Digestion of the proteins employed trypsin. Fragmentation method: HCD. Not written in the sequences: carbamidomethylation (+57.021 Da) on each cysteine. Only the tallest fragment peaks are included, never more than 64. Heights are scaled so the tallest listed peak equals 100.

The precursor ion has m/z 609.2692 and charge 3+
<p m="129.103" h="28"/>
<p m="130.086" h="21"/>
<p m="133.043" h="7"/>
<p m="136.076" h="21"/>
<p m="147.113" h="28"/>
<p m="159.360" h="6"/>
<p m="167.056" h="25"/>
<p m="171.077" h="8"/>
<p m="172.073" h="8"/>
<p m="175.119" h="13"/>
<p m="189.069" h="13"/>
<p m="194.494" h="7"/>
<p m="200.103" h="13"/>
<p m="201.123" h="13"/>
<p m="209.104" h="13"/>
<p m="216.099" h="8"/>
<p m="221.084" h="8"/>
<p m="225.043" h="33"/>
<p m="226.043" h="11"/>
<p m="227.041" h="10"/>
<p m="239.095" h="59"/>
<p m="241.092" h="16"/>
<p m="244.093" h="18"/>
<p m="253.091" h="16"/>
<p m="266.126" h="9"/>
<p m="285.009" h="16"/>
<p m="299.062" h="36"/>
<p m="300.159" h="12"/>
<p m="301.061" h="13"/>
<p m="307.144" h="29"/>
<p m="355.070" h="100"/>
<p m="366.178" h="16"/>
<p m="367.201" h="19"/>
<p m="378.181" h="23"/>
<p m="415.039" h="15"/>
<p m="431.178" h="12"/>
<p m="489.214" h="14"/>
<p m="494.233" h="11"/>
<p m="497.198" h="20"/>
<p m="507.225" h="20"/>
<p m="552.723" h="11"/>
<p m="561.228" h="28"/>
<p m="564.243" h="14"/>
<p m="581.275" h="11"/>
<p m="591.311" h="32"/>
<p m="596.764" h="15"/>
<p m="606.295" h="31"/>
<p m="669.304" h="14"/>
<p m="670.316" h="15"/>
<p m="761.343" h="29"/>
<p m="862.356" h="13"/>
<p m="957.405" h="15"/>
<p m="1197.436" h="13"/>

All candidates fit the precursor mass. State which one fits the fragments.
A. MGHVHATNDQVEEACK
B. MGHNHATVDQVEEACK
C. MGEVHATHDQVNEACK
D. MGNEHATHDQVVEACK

D, peptide MGNEHATHDQVVEACK. Tally of matched b and y ions: 5 for A, 5 for B, 5 for C and 8 for D.

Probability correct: 99%
Annotated peaks: 606.295 y5; 307.144 y2; 129.103 y1-H2O; 147.113 y1; 561.228 b10^2; 378.181 y3; 130.086 y1-NH3; 507.225 y4; 497.198 b9^2; 489.214 y4-H2O; 189.069 b2; 300.159 internal VEA; 133.043 immonium C(cam)